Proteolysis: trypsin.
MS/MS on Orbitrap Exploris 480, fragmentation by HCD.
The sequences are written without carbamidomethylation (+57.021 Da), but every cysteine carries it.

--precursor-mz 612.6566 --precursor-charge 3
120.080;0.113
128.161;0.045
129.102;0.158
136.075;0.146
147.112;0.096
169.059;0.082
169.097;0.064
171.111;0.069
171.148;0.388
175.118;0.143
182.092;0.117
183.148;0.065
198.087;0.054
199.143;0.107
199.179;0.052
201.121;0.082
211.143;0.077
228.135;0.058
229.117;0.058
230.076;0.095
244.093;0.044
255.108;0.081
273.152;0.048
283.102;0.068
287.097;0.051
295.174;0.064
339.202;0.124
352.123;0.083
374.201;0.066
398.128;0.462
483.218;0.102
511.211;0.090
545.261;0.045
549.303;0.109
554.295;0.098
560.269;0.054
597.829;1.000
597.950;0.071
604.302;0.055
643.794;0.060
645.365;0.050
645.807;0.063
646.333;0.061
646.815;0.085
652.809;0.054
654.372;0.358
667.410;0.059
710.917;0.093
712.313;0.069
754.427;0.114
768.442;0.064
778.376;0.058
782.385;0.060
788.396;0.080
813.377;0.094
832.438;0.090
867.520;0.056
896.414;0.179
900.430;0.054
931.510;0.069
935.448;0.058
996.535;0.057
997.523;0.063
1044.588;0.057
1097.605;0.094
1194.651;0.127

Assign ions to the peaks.
175.118 y1 | 667.410 y5 | 754.427 y6 | 867.520 y7 | 1097.605 y9 | 549.303 y9 2+ | 1194.651 y10 | 597.829 y10 2+ | 654.372 y11 2+ | 710.917 y12 2+ | 768.442 y13 2+ | 244.093 b3 | 645.365 y11-H2O 2+ | 169.059 b2-H2O | 283.102 b4-H2O | 398.128 b5-H2O | 511.211 b6-H2O | 183.148 int(LP-CO) | 201.121 int(LS) | 211.143 int(LP) | 228.135 int(IN) | 229.117 int(DI) | 230.076 int(GGD) | 287.097 int(GGGD)

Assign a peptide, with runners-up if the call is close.
EGGGDILPTELSHINKR (confidence 99%)

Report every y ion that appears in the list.
y1, y5, y6, y7, y9, y10, y11, y12 and y13.

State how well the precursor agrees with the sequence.
Calculation gives m/z 612.6585, hence an error of -3.1 ppm.

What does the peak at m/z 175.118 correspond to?
mz=175.118; ion=y1; description=the last residue (R), charge 1+